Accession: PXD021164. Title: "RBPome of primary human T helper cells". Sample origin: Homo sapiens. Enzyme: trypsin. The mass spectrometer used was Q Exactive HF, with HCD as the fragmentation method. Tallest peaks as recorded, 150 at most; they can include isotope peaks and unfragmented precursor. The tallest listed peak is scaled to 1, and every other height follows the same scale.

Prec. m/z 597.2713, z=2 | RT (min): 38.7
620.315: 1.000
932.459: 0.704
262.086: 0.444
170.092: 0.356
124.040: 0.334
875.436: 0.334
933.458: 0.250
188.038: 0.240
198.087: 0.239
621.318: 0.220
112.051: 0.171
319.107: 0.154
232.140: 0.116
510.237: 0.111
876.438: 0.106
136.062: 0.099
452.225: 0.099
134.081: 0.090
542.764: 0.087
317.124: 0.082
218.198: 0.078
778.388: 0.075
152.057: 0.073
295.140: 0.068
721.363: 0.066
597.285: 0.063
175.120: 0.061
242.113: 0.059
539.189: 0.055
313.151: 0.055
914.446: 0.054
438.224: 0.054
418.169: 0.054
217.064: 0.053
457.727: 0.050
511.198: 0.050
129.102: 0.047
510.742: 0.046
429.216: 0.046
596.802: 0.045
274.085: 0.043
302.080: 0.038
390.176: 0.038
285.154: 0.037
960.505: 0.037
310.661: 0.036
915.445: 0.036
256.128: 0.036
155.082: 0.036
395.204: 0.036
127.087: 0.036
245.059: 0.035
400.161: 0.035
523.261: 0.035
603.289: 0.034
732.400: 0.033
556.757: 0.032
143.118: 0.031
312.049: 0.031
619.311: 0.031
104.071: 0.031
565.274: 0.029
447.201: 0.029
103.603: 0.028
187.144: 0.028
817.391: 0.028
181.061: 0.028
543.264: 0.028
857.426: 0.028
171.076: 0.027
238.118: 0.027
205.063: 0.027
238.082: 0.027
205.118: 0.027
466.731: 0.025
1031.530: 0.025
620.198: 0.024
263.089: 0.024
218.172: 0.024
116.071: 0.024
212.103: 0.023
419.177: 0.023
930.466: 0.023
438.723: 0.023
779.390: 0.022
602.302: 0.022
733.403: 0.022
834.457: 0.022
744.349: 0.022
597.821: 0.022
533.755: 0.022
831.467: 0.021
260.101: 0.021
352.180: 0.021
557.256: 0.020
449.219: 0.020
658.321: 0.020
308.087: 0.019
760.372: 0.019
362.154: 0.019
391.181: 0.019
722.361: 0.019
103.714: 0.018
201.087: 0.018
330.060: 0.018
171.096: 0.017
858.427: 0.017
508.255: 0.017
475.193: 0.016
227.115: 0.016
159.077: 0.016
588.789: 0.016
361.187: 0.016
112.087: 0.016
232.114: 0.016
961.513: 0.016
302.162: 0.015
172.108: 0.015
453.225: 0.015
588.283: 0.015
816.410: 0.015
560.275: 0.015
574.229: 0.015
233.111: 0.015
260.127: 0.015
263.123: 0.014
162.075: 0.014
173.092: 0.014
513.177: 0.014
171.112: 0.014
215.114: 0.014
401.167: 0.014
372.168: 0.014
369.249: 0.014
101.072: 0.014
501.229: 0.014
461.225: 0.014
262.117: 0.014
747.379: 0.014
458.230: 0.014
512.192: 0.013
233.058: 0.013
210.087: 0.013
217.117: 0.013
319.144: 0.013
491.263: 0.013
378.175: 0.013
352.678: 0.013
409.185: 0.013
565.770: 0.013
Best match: [+57.0215]-GM[+15.9949]GPGTPAGYGR
Assignment confidence: favoured
Neutral mass: 1192.528 Da
Ion assignments:
mz,ion
175.120,y1
232.140,y2
395.204,y3
452.225,y4
523.261,y5
620.315,y6
310.661,y6^2+
721.363,y7
361.187,y7^2+
778.388,y8
875.436,y9
438.224,y9^2+
932.459,y10
466.731,y10^2+
262.086,b2
319.107,b3
574.229,b6
215.114,y2-NH3
378.175,y3-NH3
603.289,y6-NH3
352.180,y7-H2O^2+
760.372,y8-H2O
857.426,y9-H2O
429.216,y9-H2O^2+
914.446,y10-H2O
457.727,y10-H2O^2+
198.087,b2-CH4SO
409.185,b5-CH4SO
565.274,p-CH4SO^2+
127.087,internal GP-CO
155.082,internal GP
159.077,internal GT
205.063,internal M[+15.9949]G
212.103,internal GPG
238.118,internal PGT-H2O
256.128,internal PGT
313.151,internal GPGT
112.087,immonium R-NH3
263.089,b2 isotope
352.678,y7-H2O^2+ isotope
438.723,y9^2+ isotope
453.225,y4 isotope
458.230,y10-H2O^2+ isotope
621.318,y6 isotope
722.361,y7 isotope
779.390,y8 isotope
858.427,y9-H2O isotope
876.438,y9 isotope
915.445,y10-H2O isotope
933.458,y10 isotope